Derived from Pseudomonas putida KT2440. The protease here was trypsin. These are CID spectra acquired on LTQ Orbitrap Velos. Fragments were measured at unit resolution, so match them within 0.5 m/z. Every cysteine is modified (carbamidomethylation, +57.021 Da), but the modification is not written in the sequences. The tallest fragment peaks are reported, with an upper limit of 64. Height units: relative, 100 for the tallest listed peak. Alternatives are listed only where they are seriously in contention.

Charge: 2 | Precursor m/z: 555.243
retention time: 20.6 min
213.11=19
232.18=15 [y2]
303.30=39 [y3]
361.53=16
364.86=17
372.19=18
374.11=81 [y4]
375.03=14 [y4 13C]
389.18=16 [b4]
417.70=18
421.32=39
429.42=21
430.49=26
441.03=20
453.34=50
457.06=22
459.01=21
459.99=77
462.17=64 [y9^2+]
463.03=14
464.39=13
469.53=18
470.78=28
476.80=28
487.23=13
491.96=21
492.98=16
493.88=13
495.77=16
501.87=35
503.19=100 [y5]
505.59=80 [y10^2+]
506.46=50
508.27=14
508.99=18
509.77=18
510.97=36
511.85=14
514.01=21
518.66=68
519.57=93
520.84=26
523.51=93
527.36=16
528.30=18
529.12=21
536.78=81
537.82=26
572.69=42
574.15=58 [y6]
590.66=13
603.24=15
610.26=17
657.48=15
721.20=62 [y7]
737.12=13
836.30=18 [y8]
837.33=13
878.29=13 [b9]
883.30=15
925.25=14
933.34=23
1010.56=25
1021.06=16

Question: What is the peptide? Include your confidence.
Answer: VSSDM(+15.99)AEAAGR
Estimated confidence: 0.99

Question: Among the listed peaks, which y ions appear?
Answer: y2, y3, y4, y5, y6, y7, y8, y9 and y10.

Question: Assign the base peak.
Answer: The peak at m/z 503.19 is y5: the last 5 residues (EAAGR), charge 1+.

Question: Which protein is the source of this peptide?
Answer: Methyl-accepting chemotaxis transducer (PP_0584, Q88QB0), residues 389 to 399.

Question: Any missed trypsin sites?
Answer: Zero missed sites.